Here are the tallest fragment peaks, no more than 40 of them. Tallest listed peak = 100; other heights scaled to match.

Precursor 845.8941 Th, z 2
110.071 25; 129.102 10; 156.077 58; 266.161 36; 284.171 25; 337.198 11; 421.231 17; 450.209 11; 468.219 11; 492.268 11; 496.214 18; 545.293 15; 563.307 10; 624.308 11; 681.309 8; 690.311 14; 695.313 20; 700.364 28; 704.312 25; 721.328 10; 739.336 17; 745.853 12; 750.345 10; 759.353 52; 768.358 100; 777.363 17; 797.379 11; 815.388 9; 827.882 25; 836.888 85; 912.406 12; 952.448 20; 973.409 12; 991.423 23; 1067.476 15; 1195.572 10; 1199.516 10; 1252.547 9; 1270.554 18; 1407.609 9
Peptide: EATGHKDHDHAAHKH
How sure: high
Other candidates: n/a
Calculated mass: 1689.7720 Da
Precursor mass error: +1.0 ppm
Explained intensity: 83%
Bond coverage: 11 of 14
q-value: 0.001
Precursor neutral mass: 1689.774 Da
Residues the ladder does not order: E1-A2, T3-H5
Interpreted peaks: 110.07 imm H, 156.08 y1, 266.16 y2-H2O, 284.17 y2, 337.20 internal AHK, 421.23 y3, 468.22 y8-NH3++, 492.27 y4, 496.21 b5, 563.31 y5, 624.31 b6, 700.36 y6, 704.31 b13++, 721.33 b7-H2O, 739.34 b7, 745.85 y13++, 759.35 b14-H2O++, 768.36 b14++, 797.38 y7-H2O, 815.39 y7, 836.89 precursor-H2O++, 952.45 y8, 973.41 b9-H2O, 991.42 b9, 1067.48 y9, 1195.57 y10, 1199.52 b11, 1252.55 b12-H2O, 1270.55 b12, 1407.61 b13

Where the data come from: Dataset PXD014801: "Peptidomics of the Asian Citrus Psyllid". Sample origin: Diaphorina citri. The study develops methods to extract endogenous peptides from the Asian citrus psyllid, the insect vector of the bacteria causing Huanglongbing, and describes its native peptidome with a focus on candidate neuropeptides. Phenol, chloroform/methanol and TCA/acetone extraction methods were compared. These are peptides measured without any protease digest. Source instrument: Orbitrap Fusion Lumos.